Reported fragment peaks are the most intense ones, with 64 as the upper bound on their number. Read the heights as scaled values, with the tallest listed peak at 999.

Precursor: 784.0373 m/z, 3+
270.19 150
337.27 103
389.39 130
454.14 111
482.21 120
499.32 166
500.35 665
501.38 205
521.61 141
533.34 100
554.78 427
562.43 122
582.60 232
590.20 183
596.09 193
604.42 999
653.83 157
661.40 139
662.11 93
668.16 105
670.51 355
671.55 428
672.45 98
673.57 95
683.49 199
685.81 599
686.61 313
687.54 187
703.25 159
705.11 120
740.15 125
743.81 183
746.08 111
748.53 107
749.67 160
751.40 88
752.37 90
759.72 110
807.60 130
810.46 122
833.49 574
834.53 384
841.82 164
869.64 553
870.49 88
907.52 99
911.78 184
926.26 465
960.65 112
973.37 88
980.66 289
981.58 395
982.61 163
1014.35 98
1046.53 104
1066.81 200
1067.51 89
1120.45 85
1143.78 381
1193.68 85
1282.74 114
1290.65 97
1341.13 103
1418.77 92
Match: [+27.9949]-DSHHPASSFNVYFYGIPQGAK (low)
Precursor neutral mass: 2349.090 Da
Peak assignments: 500.35 = y5+, 670.51 = y7+ +GI, 833.49 = y8+ +Y, 980.66 = y9+ +F, 1143.78 = y10+ +Y, 752.37 = y13++ +FNV, 662.11 = y18+++, 337.27 = b6++, 554.78 = b10++, 604.42 = b11++ +V, 685.81 = b12++ +Y, 759.72 = b13++ +F, 869.64 = b15++ +YG, 926.26 = b16++ +I, 501.38 = y5+ iso1, 834.53 = y8+ iso1

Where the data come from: Sample from Sus scrofa domesticus. Conditions of this sample: strain: Pietrain; material: ejaculated spermatozoa; health: mature fertile; fraction: gel band 17; extract: SDS extraction, SDS-PAGE in-gel tryptic digest. The proteins were cleaved with trypsin. Instrument and fragmentation method: LTQ Orbitrap Velos, CID. The fragment scans are low resolution (about ±0.5 m/z).